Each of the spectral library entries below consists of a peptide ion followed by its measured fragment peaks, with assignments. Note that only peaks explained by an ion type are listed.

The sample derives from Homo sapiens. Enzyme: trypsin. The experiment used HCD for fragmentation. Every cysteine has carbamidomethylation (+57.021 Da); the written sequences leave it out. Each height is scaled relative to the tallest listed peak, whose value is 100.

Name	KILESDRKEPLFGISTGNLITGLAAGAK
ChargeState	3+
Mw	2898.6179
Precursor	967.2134
|peak|MZ|int|annotation|
|:-:|:-:|:-:|:-:|
|1|129.102|73|y1-H2O|
|2|147.113|13|y1|
|3|227.175|14|int IL|
|4|242.149|10|int GLA|
|5|242.186|13|b2|
|6|275.171|21|y3|
|7|346.207|26|y4|
|8|355.269|13|b3|
|9|417.245|18|y5|
|10|550.305|10|b9++|
|11|587.350|22|y7|
|12|655.378|42|b11++|
|13|686.369|11|b6|
|14|688.397|74|y8|
|15|728.910|79|b12++|
|16|757.421|39|b13++|
|17|801.483|61|y9|
|18|813.963|100|b14++|
|19|857.477|49|b15++|
|20|898.992|9|b16-H2O++|
|21|899.499|16|b16-H2O++ isotope|
|22|901.016|15|y19++|
|23|908.003|36|b16++|
|24|914.567|27|y10|
|25|936.513|16|b17++|
|26|937.015|20|b17++ isotope|
|27|961.212|20|p-H2O+++|
|28|961.540|80|p-NH3+++|
|29|970.567|9|b8|
|30|993.532|23|b18++|
|31|994.036|39|b18++ isotope|
|32|1028.613|20|y11|
|33|1050.077|38|b19++|
|34|1085.629|67|y12|
|35|1099.612|33|b9|
|36|1106.619|17|b20++|
|37|1107.125|29|b20++ isotope|
|38|1157.135|10|b21++|
|39|1185.649|9|b22++|
|40|1186.669|49|y13|
|41|1208.651|12|y24++|
|42|1242.192|14|b23++|
|43|1273.707|80|y14|
|44|1277.712|10|b24++|
|45|1329.729|35|y26++|
|46|1377.751|9|y27-NH3++|
|47|1386.257|9|y27++|
|48|1386.780|17|y15|
|49|1443.813|23|y16|
|50|1590.891|13|y17|
|51|1626.927|12|b14|
Match probability: 0.99